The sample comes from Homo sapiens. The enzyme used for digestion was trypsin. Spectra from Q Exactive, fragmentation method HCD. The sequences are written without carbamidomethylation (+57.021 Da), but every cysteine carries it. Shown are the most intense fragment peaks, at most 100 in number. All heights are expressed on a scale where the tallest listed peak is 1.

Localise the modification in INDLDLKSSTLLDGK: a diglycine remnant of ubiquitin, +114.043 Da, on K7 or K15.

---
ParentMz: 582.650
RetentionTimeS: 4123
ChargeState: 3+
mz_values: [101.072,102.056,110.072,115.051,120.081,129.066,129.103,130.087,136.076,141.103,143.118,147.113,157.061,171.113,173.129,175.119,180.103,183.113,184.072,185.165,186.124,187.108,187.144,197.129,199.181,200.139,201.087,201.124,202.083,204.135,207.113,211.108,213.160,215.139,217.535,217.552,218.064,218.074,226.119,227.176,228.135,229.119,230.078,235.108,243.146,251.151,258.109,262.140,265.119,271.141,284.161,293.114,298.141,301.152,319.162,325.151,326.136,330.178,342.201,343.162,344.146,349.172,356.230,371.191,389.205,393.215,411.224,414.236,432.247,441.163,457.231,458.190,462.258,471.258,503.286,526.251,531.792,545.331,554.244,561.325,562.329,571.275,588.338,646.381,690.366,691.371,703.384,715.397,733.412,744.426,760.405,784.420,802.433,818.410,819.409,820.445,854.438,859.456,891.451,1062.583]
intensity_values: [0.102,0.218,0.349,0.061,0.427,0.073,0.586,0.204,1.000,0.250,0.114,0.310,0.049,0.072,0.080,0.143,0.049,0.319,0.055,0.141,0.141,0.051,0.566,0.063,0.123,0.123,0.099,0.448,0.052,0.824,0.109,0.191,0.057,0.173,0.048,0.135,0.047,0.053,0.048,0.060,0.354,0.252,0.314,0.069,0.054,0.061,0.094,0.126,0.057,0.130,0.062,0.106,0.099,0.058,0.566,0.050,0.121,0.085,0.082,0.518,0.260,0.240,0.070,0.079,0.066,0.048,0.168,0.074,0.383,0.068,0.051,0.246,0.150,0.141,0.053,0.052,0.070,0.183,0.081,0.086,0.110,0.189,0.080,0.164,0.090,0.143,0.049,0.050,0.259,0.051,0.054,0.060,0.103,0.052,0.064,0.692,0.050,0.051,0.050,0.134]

Looking at y2 at 204.135, y3 at 319.162 and y8 at 820.445, the match is with K7, not with K15. The peptide is INDLDLK[GG]SSTLLDGK, with the modification on K7.

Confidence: 0.99
Fragment annotation:
| m/z | ion |
|---|---|
| 147.113 | y1 |
| 204.135 | y2 |
| 319.162 | y3 |
| 432.247 | y4 |
| 545.331 | y5 |
| 646.381 | y6 |
| 733.412 | y7 |
| 820.445 | y8 |
| 1062.583 | y9 |
| 531.792 | y9++ |
| 588.338 | y10++ |
| 228.135 | b2 |
| 343.162 | b3 |
| 571.275 | b5 |
| 129.103 | y1-H2O |
| 130.087 | y1-NH3 |
| 186.124 | y2-H2O |
| 187.108 | y2-NH3 |
| 301.152 | y3-H2O |
| 414.236 | y4-H2O |
| 715.397 | y7-H2O |
| 802.433 | y8-H2O |
| 211.108 | b2-NH3 |
| 325.151 | b3-H2O |
| 326.136 | b3-NH3 |
| 554.244 | b5-NH3 |
| 200.139 | a2 |
| 342.201 | int. LDL |
| 344.146 | int. DLD |
| 389.205 | int. SSTL |
| 457.231 | int. DLDL |
| 458.190 | int. NDLD |
| 471.258 | int. DLK[GG] |